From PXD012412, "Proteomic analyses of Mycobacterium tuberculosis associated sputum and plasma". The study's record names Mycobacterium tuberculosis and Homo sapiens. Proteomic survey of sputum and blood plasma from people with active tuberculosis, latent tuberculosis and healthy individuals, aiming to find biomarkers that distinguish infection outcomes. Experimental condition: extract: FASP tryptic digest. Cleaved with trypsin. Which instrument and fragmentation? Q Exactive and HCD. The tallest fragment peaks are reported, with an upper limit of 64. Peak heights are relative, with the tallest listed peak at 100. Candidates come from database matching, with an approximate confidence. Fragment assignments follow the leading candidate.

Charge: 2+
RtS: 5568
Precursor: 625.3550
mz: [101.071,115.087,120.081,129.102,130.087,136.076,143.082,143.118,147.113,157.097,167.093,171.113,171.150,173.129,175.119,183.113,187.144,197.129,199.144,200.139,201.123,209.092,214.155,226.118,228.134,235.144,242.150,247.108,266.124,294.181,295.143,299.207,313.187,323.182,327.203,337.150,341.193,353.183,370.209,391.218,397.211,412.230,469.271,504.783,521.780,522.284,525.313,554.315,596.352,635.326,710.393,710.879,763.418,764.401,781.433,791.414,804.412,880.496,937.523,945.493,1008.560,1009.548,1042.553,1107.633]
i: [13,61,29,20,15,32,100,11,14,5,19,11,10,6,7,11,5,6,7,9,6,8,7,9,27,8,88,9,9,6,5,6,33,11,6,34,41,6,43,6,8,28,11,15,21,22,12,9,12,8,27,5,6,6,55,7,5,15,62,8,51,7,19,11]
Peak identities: 242.15 = b3, 937.52 = y9, 1008.56 = y10, 313.19 = b4, 504.78 = y10 2+, 143.12 = a2, 171.11 = b2, 214.16 = a3, 175.12 = y1
What it could be:
- LGAAPPPAK[Carbamidomethyl]GSAR (35%)